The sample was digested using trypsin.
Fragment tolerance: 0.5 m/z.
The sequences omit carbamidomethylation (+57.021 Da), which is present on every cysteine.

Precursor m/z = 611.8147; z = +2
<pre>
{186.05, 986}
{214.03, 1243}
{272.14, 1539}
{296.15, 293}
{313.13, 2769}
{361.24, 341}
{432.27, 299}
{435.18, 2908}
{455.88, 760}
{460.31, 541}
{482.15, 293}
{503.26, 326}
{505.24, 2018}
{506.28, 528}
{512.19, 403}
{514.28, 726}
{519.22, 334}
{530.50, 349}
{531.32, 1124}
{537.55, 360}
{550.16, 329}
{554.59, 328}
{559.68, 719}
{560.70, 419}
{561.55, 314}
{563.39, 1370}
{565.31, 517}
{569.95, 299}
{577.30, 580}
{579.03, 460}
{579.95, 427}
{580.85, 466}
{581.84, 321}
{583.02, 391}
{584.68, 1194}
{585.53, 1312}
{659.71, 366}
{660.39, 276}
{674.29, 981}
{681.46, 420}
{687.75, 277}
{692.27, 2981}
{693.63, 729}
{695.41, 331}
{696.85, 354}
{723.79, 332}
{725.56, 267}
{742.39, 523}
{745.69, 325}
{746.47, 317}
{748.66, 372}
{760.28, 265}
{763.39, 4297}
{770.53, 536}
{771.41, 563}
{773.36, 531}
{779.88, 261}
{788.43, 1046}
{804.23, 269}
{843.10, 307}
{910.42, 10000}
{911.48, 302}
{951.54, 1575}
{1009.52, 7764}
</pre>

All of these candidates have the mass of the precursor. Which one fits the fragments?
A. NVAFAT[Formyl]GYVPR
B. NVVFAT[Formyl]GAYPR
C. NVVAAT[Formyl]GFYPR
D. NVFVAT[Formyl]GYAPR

Answer: B

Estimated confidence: probable, 90%
Annotated peaks:
186.05 → a2+
214.03 → b2+
272.14 → y2+
296.15 → b3-NH3+
313.13 → b3+
432.27 → a4+
435.18 → y3+
460.31 → b4+
505.24 → y9++
506.28 → y4+
514.28 → b5-NH3+
531.32 → b5+
563.39 → y5+
660.39 → b6+
674.29 → y6-H2O+
692.27 → y6+
763.39 → y7+
771.41 → b8-NH3+
788.43 → b8+
910.42 → y8+
911.48 → y8+ isotope
951.54 → b9+
1009.52 → y9+